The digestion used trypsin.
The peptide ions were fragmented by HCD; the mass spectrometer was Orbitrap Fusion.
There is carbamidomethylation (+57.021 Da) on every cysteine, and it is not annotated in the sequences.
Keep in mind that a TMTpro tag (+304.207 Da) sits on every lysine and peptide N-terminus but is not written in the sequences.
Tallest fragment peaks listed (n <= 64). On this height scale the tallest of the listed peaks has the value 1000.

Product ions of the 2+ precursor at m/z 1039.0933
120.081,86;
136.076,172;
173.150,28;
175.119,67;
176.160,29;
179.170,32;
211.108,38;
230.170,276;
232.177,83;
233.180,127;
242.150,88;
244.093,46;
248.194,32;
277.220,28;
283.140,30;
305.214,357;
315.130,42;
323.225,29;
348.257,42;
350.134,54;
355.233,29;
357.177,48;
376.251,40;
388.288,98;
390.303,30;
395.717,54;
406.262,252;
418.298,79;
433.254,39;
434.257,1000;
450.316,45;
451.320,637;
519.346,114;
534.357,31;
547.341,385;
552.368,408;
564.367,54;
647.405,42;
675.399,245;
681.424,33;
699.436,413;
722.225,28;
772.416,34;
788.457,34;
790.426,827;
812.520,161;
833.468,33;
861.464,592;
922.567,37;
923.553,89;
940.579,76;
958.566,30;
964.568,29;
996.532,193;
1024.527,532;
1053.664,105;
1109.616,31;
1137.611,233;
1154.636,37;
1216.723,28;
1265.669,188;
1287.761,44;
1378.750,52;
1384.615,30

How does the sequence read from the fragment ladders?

The neutral mass is 2076.172 Da for the 2+ precursor at m/z 1039.0933.

y ions read from the C-terminal end; the starting point is water plus a proton (19.018):
y1 451.320: +432.302 = K(+304.21)
y2 552.368: +101.048 = T
y3 699.436: +147.068 = F
y4 812.520: +113.084 = L/I
y5 940.579: +128.059 = Q
y6 1053.664: +113.085 = L/I
y7 1216.723: +163.059 = Y
y8 1287.761: +71.038 = A
Step from the last y ion to MH+: 789.42 = a gap of unknown composition

b-ion ladder, read starting at the N-terminus, from a single proton (1.007):
b1 434.257: +433.250 = E with the terminal +304.21
b2 547.341: +113.084 = L/I
b3 675.399: +128.058 = Q
b4 790.426: +115.027 = D
b5 861.464: +71.038 = A
b6 1024.527: +163.063 = Y
b7 1137.611: +113.084 = L/I
b8 1265.669: +128.058 = Q
b9 1378.750: +113.081 = L/I
From: last b ion; to: whole peptide (MH+ - H2O); difference: 680.42 = a gap of unknown composition

Match = EIQDAYLQLFTK, mass (calc.) = 2076.175 Da. These steps cannot tell L from I.

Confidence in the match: almost certain
Peak labels:
451.320 → y1
552.368 → y2
699.436 → y3
812.520 → y4
940.579 → y5
1053.664 → y6
1216.723 → y7
1287.761 → y8
434.257 → b1
547.341 → b2
675.399 → b3
790.426 → b4
861.464 → b5
1024.527 → b6
1137.611 → b7
1265.669 → b8
1378.750 → b9
534.357 → y2-18
681.424 → y3-18
922.567 → y5-18
923.553 → y5-17
772.416 → b4-18
406.262 → a1
519.346 → a2
647.405 → a3
833.468 → a5
996.532 → a6
1109.616 → a7
242.150 → int. IQ
244.093 → int. QD
315.130 → int. QDA
350.134 → int. DAY
355.233 → int. LQL
357.177 → int. IQD
120.081 → imm(F)
136.076 → imm(Y)
305.214 → whole tag